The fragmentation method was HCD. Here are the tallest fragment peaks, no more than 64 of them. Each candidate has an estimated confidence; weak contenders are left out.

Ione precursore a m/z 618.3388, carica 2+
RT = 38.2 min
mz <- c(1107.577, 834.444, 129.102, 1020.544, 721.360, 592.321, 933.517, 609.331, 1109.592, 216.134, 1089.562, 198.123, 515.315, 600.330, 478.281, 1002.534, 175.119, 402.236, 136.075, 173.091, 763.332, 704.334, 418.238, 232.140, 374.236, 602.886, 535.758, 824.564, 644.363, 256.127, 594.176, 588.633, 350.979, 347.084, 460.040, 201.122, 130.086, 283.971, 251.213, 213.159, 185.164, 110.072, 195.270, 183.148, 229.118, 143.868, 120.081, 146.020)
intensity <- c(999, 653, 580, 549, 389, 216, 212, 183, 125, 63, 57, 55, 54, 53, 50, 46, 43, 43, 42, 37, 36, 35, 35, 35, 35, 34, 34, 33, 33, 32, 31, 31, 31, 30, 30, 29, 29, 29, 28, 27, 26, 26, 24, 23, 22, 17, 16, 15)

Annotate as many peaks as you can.
175.119: y1, 232.140: y2, 478.281: y4, 592.321: y5, 721.360: y6, 834.444: y7, 933.517: y8, 1020.544: y9, 1107.577: y10, 216.134: b2, 402.236: b4, 515.315: b5, 644.363: b6, 704.334: y6-NH3, 1002.534: y9-H2O, 1089.562: y10-H2O, 198.123: b2-H2O, 374.236: a4, 609.331: prec-H2O^2+, 185.164: internal VL-CO, 213.159: internal VL, 120.081: Imm-F

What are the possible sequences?
KSSVLENFVGR, 99%

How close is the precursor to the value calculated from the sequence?
That is an error of -3.2 ppm, since the calculated m/z is 618.3408.

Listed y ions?
y1, y2, y4, y5, y6, y7, y8, y9 and y10.